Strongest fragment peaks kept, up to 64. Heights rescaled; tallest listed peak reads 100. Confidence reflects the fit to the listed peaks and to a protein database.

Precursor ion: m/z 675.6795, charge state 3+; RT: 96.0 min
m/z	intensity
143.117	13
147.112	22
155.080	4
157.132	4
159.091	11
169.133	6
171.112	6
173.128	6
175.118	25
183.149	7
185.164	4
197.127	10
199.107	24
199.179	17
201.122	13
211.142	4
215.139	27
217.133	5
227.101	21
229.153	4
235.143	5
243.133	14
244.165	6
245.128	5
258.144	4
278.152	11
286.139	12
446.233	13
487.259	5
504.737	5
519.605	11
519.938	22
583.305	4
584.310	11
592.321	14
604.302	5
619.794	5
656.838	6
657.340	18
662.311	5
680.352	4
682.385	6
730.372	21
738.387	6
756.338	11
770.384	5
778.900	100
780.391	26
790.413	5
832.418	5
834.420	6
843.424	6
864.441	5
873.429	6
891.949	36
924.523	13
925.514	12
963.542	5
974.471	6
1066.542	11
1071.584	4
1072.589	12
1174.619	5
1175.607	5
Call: IEPEPFENCLLRPGSPAR
Certainty: very strong
Alternative assignments: n/a
Mods: none | Formula: C89H141N25O27S | Explained intensity: 37% | Bond coverage: 9 of 17 | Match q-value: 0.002 | Species: Homo sapiens
Interpreted peaks: y_14²⁺ = 778.900; y_16²⁺ = 891.949; a_2 = 215.139; y_1 = 175.118; y_13²⁺ = 730.372; b_2 = 243.133; y_11²⁺ = 592.321; y_6 = 584.310; y_15²⁺ = 843.424; y_15-H2O²⁺ = 834.420; y_12²⁺ = 656.838; y_14-NH3²⁺ = 770.384; y_5 = 487.259

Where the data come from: Sample origin: Homo sapiens. Recorded for this sample: material: brain tissue, Brodmann area 39; extract: sarkosyl-insoluble fraction; clinical group: progressive supranuclear palsy. Digestion protease: trypsin. Run on Q Exactive HF, fragmented with HCD.